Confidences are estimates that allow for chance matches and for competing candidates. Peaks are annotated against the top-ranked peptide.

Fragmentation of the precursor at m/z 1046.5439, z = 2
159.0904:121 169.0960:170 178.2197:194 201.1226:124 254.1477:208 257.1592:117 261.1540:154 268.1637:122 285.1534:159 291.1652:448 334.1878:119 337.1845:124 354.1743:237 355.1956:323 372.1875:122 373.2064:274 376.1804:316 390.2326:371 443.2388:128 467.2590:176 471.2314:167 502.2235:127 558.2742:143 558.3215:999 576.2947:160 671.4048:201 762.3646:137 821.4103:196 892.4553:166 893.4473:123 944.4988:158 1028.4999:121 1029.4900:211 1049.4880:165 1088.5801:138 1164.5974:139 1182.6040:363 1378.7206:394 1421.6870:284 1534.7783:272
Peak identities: internal-PA 169.0960; internal-SI 201.1226; b3-H2O+ 254.1477; internal-PAV 268.1637; y3+ 291.1652; internal-PVH 334.1878; b4-H2O+ 355.1956; b4+ 373.2064; y4+ 390.2326; y6+ 558.3215; y7+ 671.4048; y10+ 944.4988; y12-H2O+ 1164.5974; y12+ 1182.6040; y14+ 1378.7206; b15+ 1421.6870; b16+ 1534.7783
Shortlist:
  ASITLGGNPVHTSGELPAVGSK	90%
PTMs: none
Formula: C90H150N26O31
Precursor mass error: -10.9 ppm
Share of listed intensity explained: 57%
Bonds covered: 8 of 21
Protein: Thiol peroxidase (tpx, A5FI25)
Organism: Flavobacterium johnsoniae
Residues whose order the peaks leave open: A1-T4, L5-N8, P9-V10, H11-T12, S13-E15, P17-A18, G20-K22

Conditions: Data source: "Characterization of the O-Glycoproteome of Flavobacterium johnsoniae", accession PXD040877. Organism(s): Flavobacterium johnsoniae UW101. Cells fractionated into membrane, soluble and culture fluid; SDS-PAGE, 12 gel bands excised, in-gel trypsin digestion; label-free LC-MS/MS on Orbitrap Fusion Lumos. Sample details: strain: UW101; material: soluble fraction; extract: SDS-PAGE gel bands, trypsin digest. The sample was digested using trypsin. Recorded on Orbitrap Fusion Lumos.